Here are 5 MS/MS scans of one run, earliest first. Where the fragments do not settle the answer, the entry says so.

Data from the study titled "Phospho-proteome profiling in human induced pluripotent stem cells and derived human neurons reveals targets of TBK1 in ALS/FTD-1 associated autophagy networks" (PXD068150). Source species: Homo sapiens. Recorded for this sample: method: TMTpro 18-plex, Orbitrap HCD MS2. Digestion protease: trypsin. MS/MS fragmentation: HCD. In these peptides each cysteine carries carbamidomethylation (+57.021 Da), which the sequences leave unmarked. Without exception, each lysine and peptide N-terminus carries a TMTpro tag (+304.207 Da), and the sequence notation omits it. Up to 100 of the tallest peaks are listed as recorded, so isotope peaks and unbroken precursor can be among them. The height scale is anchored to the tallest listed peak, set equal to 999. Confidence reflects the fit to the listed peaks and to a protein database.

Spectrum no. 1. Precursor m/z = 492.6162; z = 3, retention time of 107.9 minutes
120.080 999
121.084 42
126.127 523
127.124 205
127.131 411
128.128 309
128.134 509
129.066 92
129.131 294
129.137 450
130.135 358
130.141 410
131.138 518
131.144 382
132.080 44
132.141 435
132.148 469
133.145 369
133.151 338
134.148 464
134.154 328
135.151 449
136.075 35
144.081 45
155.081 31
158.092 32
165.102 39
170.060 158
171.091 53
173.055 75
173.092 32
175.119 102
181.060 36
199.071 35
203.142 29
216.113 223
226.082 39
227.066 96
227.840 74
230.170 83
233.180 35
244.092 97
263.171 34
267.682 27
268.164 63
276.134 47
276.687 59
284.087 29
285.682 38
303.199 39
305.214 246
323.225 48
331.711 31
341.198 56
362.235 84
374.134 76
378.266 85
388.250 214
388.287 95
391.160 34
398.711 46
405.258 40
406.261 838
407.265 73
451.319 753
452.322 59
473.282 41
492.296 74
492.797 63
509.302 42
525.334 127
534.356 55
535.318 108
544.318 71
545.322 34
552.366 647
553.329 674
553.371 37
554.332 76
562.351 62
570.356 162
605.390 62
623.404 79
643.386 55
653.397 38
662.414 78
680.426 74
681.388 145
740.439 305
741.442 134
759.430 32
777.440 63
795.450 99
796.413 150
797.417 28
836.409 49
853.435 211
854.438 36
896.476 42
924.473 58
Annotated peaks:
451.319  y1
552.366  y2
276.687  y2++
623.404  y3
680.426  y4
795.450  y5
406.261  b1
553.329  b2
681.388  b3
796.413  b4
853.435  b5
924.473  b6
534.356  y2-H2O
267.682  y2-H2O++
605.390  y3-H2O
303.199  y3-H2O++
662.414  y4-H2O
331.711  y4-H2O++
777.440  y5-H2O
535.318  b2-H2O
836.409  b5-NH3
378.266  a1
525.334  a2
653.397  a3
896.476  a6
129.066  GA internal
155.081  AT-H2O internal
173.055  DG internal
173.092  AT internal
244.092  QD internal
276.134  FQ internal
391.160  FQD internal
120.080  imm. F
305.214  whole tag
126.127  reporter ion
127.124  reporter ion
127.131  reporter ion
128.128  reporter ion
128.134  reporter ion
129.131  reporter ion
129.137  reporter ion
130.135  reporter ion
130.141  reporter ion
131.138  reporter ion
131.144  reporter ion
132.141  reporter ion
132.148  reporter ion
133.145  reporter ion
133.151  reporter ion
134.148  reporter ion
134.154  reporter ion
135.151  reporter ion
121.084  imm. F iso1
407.265  b1 iso1
452.322  y1 iso1
553.371  y2 iso1
554.332  b2 iso1
797.417  b4 iso1
854.438  b5 iso1
Call: TFQDGATK - secure
Calculated monoisotopic mass: 1474.8277 Da
Precursor error: -0.6 ppm
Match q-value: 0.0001

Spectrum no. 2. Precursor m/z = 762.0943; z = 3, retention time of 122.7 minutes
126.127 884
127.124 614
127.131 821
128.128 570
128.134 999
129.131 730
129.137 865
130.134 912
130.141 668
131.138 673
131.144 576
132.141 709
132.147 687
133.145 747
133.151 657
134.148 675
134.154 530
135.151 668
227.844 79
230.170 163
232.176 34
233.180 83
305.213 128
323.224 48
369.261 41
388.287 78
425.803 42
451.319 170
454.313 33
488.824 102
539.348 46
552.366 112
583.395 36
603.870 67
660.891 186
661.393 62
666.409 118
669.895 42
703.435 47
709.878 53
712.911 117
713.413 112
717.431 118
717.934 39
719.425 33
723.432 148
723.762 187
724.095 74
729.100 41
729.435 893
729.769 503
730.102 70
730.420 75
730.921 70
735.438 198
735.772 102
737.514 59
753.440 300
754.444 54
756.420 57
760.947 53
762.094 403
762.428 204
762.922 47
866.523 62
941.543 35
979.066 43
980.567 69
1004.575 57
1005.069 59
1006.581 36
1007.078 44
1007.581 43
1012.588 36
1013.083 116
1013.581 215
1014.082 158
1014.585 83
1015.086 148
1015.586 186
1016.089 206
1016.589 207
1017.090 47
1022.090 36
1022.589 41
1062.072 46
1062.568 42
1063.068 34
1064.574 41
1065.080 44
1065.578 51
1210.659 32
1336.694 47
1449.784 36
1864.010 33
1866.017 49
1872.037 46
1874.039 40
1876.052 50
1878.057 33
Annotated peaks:
451.319  y1
552.366  y2
666.409  y3
753.440  y4
866.523  y5
980.567  y6
1210.659  y8
737.514  b1
369.261  b1++
425.803  b2++
454.313  b3++
709.878  b7++
1336.694  y10-H3PO4
1449.784  y11-H3PO4
488.824  b4-H3PO4++
539.348  b5-H3PO4++
603.870  b6-H3PO4++
660.891  b7-H3PO4++
717.431  b8-H3PO4++
729.435  parent-H3PO4+++
756.420  parent-NH3+++
762.094  parent+++
305.213  whole tag
126.127  reporter ion
127.124  reporter ion
127.131  reporter ion
128.128  reporter ion
128.134  reporter ion
129.131  reporter ion
129.137  reporter ion
130.134  reporter ion
130.141  reporter ion
131.138  reporter ion
131.144  reporter ion
132.141  reporter ion
132.147  reporter ion
133.145  reporter ion
133.151  reporter ion
134.148  reporter ion
134.154  reporter ion
135.151  reporter ion
661.393  b7-H3PO4++ iso1
717.934  b8-H3PO4++ iso1
729.769  parent-H3PO4+++ iso1
730.102  parent-H3PO4+++ iso2
754.444  y4 iso1
762.428  parent+++ iso1
Call: KIGS[Phospho]TENISNTK - probable
Calculated monoisotopic mass: 2283.2657 Da
Precursor error: -2.0 ppm

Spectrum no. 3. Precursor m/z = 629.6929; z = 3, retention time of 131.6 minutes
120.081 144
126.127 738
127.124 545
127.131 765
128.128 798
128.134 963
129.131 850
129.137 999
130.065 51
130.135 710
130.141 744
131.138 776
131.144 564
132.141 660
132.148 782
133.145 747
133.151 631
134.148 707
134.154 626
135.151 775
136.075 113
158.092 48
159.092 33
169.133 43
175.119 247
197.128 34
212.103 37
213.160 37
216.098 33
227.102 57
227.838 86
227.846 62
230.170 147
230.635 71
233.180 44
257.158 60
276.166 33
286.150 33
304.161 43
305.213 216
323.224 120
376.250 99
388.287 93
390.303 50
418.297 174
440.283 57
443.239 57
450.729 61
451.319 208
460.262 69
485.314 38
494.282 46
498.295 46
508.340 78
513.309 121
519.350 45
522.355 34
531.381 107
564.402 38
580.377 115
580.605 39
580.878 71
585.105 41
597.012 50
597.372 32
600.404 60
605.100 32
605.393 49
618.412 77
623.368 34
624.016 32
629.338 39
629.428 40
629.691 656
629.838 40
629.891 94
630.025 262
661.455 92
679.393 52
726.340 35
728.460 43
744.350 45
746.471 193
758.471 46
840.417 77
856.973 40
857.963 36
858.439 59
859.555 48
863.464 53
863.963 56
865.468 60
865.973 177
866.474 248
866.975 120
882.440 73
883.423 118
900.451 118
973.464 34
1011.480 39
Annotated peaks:
175.119  y1
304.161  y2
460.262  y3
230.635  y3++
900.451  y7
450.729  y7++
418.297  b1
531.381  b2
618.412  b3
746.471  b4
859.555  b5
856.973  b12++
158.092  y1-NH3
286.150  y2-H2O
443.239  y3-NH3
882.440  y7-H2O
883.423  y7-NH3
1011.480  y8-NH3
600.404  b3-H2O
728.460  b4-H2O
390.303  a1
624.016  parent-NH3+++
629.691  parent+++
726.340  PEVDRE internal
305.213  whole tag
126.127  reporter ion
127.124  reporter ion
127.131  reporter ion
128.128  reporter ion
128.134  reporter ion
129.131  reporter ion
129.137  reporter ion
130.135  reporter ion
130.141  reporter ion
131.138  reporter ion
131.144  reporter ion
132.141  reporter ion
132.148  reporter ion
133.145  reporter ion
133.151  reporter ion
134.148  reporter ion
134.154  reporter ion
135.151  reporter ion
630.025  parent+++ iso1
Call: LISQIQPEVDRER - secure
Calculated monoisotopic mass: 1886.0546 Da
Precursor error: +1.2 ppm
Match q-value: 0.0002

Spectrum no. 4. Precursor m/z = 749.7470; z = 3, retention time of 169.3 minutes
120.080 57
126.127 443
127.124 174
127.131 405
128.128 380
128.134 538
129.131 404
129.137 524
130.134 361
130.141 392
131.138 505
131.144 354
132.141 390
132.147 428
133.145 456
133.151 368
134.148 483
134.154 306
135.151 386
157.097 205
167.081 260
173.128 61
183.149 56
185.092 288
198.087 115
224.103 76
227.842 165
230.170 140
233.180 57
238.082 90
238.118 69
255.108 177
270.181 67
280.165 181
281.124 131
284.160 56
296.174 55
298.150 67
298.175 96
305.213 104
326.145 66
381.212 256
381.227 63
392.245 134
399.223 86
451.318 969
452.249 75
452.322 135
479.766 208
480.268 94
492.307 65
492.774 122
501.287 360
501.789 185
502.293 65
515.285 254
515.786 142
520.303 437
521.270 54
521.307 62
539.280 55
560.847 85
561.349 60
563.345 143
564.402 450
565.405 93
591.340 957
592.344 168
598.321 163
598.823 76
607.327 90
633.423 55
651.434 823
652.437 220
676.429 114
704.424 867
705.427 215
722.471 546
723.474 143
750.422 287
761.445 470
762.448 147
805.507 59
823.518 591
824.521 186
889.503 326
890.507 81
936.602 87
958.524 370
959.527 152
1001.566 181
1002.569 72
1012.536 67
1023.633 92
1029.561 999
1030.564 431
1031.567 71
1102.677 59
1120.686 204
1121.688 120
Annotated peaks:
451.318  y1
564.402  y2
651.434  y3
722.471  y4
823.518  y5
936.602  y6
1023.633  y7
1120.686  y8
560.847  y8++
392.245  b1
520.303  b2
591.340  b3
704.424  b4
761.445  b5
889.503  b6
633.423  y3-H2O
805.507  y5-H2O
1102.677  y8-H2O
958.524  b7-H3PO4
1029.561  b8-H3PO4
492.307  a2
563.345  a3
676.429  a4
157.097  PS-CO internal
167.081  PS-H2O internal
185.092  PS internal
280.165  PSL-H2O internal
298.175  PSL internal
399.223  PSLT internal
305.213  whole tag
126.127  reporter ion
127.124  reporter ion
127.131  reporter ion
128.128  reporter ion
128.134  reporter ion
129.131  reporter ion
129.137  reporter ion
130.134  reporter ion
130.141  reporter ion
131.138  reporter ion
131.144  reporter ion
132.141  reporter ion
132.147  reporter ion
133.145  reporter ion
133.151  reporter ion
134.148  reporter ion
134.154  reporter ion
135.151  reporter ion
452.322  y1 iso1
521.307  b2 iso1
561.349  y8++ iso1
565.405  y2 iso1
592.344  b3 iso1
652.437  y3 iso1
705.427  b4 iso1
723.474  y4 iso1
762.448  b5 iso1
824.521  y5 iso1
890.507  b6 iso1
959.527  b7-H3PO4 iso1
1030.564  b8-H3PO4 iso1
1031.567  b8-H3PO4 iso2
1121.688  y8 iso1
Call: SQALGQS[Phospho]APSLTASLK - secure
Calculated monoisotopic mass: 2246.2169 Da
Precursor error: +1.0 ppm
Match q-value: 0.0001

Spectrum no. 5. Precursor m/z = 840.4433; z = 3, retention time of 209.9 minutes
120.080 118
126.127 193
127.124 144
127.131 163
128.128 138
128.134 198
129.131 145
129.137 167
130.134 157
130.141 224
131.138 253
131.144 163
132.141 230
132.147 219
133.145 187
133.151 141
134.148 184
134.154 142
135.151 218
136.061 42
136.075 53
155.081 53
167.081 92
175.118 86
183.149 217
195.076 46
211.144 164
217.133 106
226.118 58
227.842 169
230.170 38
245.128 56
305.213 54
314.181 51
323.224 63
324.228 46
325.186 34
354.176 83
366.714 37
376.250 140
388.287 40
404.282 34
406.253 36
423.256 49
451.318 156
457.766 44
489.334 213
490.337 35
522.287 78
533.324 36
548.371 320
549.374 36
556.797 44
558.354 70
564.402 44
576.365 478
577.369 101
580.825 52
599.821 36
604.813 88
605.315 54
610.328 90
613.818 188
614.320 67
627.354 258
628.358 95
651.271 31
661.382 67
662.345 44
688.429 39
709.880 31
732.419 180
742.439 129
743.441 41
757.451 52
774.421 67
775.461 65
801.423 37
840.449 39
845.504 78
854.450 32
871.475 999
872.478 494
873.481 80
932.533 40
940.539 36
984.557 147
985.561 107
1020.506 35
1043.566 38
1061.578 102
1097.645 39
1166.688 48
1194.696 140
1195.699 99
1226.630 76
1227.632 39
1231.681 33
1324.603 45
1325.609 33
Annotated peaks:
451.318  y1
548.371  y2
404.282  b1
533.324  b2
661.382  b3
732.419  b4
845.504  b5
932.533  b6
1061.578  b7
1231.681  b9
688.429  y4-H3PO4
775.461  y5-H3PO4
1043.566  b7-H2O
840.449  parent+++
305.213  whole tag
126.127  reporter ion
127.124  reporter ion
127.131  reporter ion
128.128  reporter ion
128.134  reporter ion
129.131  reporter ion
129.137  reporter ion
130.134  reporter ion
130.141  reporter ion
131.138  reporter ion
131.144  reporter ion
132.141  reporter ion
132.147  reporter ion
133.145  reporter ion
133.151  reporter ion
134.148  reporter ion
134.154  reporter ion
135.151  reporter ion
549.374  y2 iso1
Call: VEQALSEVASSLQSS[Phospho]APK - uncertain; or VEQALSEVASSLQS[Phospho]SAPK - outside chance
The peaks do not settle the modification site.